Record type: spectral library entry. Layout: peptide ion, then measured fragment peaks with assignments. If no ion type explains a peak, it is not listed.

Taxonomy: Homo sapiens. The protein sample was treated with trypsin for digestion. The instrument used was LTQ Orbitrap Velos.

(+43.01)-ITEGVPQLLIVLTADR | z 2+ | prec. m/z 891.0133
129.102 = 15% a(1)+; 157.097 = 20% b(1)+; 175.119 = 19% y(1)+
197.128 = 5% internal VP; 203.101 = 4% internal TE-CO; 215.139 = 4% internal LT
226.118 = 27% internal PQ; 231.097 = 16% internal TE; 240.133 = 16% b(2)-H2O+
258.145 = 16% b(2)+; 288.118 = 51% internal TEG; 339.202 = 22% internal PQL
359.192 = 4% a(3)+; 361.183 = 3% y(3)+; 369.176 = 21% b(3)-H2O+
387.186 = 15% b(3)+; 426.197 = 4% b(4)-H2O+; 444.208 = 23% b(4)+
452.284 = 15% internal PQLL; 462.233 = 3% y(4)+; 565.370 = 5% internal PQLLI
575.314 = 9% y(5)+; 664.441 = 4% internal PQLLIV; 674.378 = 12% y(6)+
787.460 = 8% y(7)+; 900.550 = 12% y(8)+; 1013.640 = 14% y(9)+
1238.746 = 100% y(11)+
Match probability: 0.85

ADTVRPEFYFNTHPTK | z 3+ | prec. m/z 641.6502
136.076 = 100% Imm-Y; 147.112 = 28% y(1)+; 159.076 = 16% a(2)+
171.112 = 14% internal PT-CO; 187.071 = 14% b(2)+; 199.107 = 15% internal PT
201.123 = 11% internal TV; 227.103 = 13% internal PE; 235.118 = 31% internal HP
248.159 = 32% y(2)+; 345.213 = 87% y(3)+; 357.225 = 11% internal TVR
482.273 = 12% y(4)+; 543.287 = 28% b(5)+; 583.320 = 34% y(5)+
680.337 = 10% y(6)-NH3+; 697.361 = 32% y(6)+; 741.390 = 13% a(7)+
769.380 = 81% b(7)+; 844.426 = 15% y(7)+; 888.458 = 16% a(8)+
916.453 = 57% b(8)+; 1051.515 = 27% a(9)+; 1079.515 = 11% b(9)+
Match probability: 0.99

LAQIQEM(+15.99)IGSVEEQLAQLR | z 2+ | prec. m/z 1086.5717
157.132 = 8% a(2)+; 175.118 = 14% y(1)+; 185.128 = 12% b(2)+
200.102 = 24% internal AQ; 214.154 = 6% internal QI-CO; 242.149 = 13% internal QI
288.205 = 9% y(2)+; 313.187 = 69% b(3)+; 353.181 = 9% internal IQE-H2O
371.190 = 9% internal IQE; 405.142 = 10% internal QEM(+15.99); 487.298 = 14% y(4)+
600.380 = 14% y(5)+; 728.440 = 13% y(6)+; 857.482 = 26% y(7)+
986.528 = 37% y(8)+; 1172.637 = 23% y(10)+; 1229.642 = 100% y(11)+
1342.725 = 24% y(12)+; 1425.763 = 25% y(13)-CH4SO+; 1554.799 = 36% y(14)-CH4SO+
1682.866 = 23% y(15)-CH4SO+
Match probability: 0.99